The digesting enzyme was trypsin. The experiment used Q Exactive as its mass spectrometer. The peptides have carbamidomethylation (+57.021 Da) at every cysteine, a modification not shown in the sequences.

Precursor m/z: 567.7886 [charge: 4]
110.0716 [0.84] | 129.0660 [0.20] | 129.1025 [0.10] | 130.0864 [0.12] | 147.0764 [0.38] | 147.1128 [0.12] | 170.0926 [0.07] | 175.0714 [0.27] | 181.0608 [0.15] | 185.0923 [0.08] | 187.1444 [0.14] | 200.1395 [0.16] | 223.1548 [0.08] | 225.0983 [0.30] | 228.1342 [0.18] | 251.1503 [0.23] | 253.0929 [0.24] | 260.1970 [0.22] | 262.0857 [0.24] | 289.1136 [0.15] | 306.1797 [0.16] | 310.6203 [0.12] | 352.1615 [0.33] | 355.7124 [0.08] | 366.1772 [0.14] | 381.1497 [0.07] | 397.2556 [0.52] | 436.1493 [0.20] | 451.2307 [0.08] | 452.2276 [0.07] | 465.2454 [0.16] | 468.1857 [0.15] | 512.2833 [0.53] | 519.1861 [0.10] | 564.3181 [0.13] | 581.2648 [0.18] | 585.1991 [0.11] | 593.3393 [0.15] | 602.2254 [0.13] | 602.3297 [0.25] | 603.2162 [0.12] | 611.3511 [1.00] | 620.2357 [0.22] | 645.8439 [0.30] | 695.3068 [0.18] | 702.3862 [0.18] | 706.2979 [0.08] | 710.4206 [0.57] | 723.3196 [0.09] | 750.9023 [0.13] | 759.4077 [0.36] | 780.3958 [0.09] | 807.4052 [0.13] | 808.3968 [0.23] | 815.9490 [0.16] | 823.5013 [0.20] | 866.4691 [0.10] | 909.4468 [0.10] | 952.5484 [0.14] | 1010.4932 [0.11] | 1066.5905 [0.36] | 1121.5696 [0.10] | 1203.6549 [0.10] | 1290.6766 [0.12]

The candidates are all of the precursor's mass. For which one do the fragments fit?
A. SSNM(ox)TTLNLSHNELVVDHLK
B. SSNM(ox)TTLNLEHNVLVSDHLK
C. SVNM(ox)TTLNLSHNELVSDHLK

A

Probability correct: 99%
Peak identities:
y1	147.1128
y2	260.1970
y3	397.2556
y4	512.2833
y5	611.3511
y5(2+)	306.1797
y6	710.4206
y6(2+)	355.7124
y7	823.5013
y8	952.5484
y9	1066.5905
y10	1203.6549
y10(2+)	602.3297
y11	1290.6766
y11(2+)	645.8439
y12(2+)	702.3862
y13(2+)	759.4077
y14(2+)	815.9490
y15(2+)	866.4691
b2	175.0714
b3	289.1136
b4	436.1493
b13(2+)	723.3196
y1-18	129.1025
y1-17	130.0864
y5-18	593.3393
b5-18	519.1861
b6-18	620.2357
a2	147.0764
LN-28 internal	200.1395
HL-28 internal	223.1548
SH internal	225.0983
LN internal	228.1342
HL internal	251.1503
DH internal	253.0929
NM(ox) internal	262.0857
VDH internal	352.1615
DHL internal	366.1772
HNE internal	381.1497
VVDH internal	451.2307
NLSH internal	452.2276
VDHL internal	465.2454
SHNE internal	468.1857
immonium H	110.0716